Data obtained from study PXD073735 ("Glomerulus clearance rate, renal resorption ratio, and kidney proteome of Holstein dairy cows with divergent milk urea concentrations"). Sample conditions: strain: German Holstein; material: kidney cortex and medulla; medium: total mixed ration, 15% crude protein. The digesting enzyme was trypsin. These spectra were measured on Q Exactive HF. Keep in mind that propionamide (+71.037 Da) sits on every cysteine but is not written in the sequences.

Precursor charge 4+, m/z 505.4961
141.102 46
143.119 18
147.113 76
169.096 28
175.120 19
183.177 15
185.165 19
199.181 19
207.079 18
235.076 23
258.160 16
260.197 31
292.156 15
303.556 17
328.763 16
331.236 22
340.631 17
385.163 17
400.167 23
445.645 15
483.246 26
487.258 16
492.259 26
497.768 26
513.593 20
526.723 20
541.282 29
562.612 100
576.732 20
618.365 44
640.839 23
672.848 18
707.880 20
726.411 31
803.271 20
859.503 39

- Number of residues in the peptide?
  The peptide has 19 residues.

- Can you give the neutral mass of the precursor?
  Taking the proton mass 1.00728 off the m/z and then multiplying by 4 gives 2017.955 Da.

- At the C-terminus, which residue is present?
  Lysine, K.

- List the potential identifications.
  M[+15.9949]SVFGHSM[+15.9949]GGHGALICALK (near certain, 99%)

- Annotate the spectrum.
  [(147.113, "y1"), (207.079, "a2"), (235.076, "b2"), (260.197, "y2"), (331.236, "y3"), (513.593, "y15(3+)"), (562.612, "y16(3+)"), (618.365, "y5"), (640.839, "y13-64(2+)"), (672.848, "y13(2+)"), (859.503, "y8")]

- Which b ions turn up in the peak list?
  b2.

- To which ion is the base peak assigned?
  The peak at m/z 562.612 is y16(3+): the last 16 residues (FGHSMGGHGALICALK), charge 3+.